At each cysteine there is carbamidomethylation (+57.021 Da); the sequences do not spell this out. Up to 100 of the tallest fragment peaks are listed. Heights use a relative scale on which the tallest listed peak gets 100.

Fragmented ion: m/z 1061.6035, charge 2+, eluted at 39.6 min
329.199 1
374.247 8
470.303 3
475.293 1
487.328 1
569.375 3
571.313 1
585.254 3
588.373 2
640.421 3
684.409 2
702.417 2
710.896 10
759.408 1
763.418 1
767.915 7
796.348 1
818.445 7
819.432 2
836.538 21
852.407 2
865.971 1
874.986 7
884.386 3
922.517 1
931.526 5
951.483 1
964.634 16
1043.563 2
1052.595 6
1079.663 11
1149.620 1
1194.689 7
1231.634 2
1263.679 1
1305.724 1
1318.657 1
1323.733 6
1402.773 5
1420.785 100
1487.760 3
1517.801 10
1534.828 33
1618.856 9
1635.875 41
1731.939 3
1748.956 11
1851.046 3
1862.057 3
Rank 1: LFLLTNPEDDKPVAVVVPR 99%
Modifications: none
Molecular formula: C98H160N24O28
Theoretical neutral mass: 2121.1834 Da
Error: +4.3 ppm
Share of listed intensity explained: 94%
Backbone bonds with an ion: 14 of 18
Measured neutral mass: 2121.192 Da
Residues the ladder does not order: L1-F2, P12-V13, P18-R19
Interpreted peaks: y4+ 470.303; y5+ 569.375; y6+ 640.421; y8+ 836.538; y9+ 964.634; y10+ 1079.663; y11+ 1194.689; y12+ 1323.733; y13+ 1420.785; y13++ 710.896; y14+ 1534.828; y14++ 767.915; y15+ 1635.875; y15++ 818.445; y16+ 1748.956; y16++ 874.986; y17+ 1862.057; y17++ 931.526; b3+ 374.247; b4+ 487.328; b5+ 588.373; b6+ 702.417; b17+ 1851.046; y12-H2O+ 1305.724; y13-H2O+ 1402.773; y14-NH3+ 1517.801; y14-NH3++ 759.408; y15-NH3+ 1618.856; y16-NH3+ 1731.939; y16-H2O++ 865.971; y17-H2O++ 922.517; b6-H2O+ 684.409; prec-H2O++ 1052.595; internal FLLT 475.293; internal PEDDK 585.254

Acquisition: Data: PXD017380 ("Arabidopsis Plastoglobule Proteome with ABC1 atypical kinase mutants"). The sample was prepared from Arabidopsis thaliana. Digestion of the proteins employed trypsin. The instrument used was Q Exactive.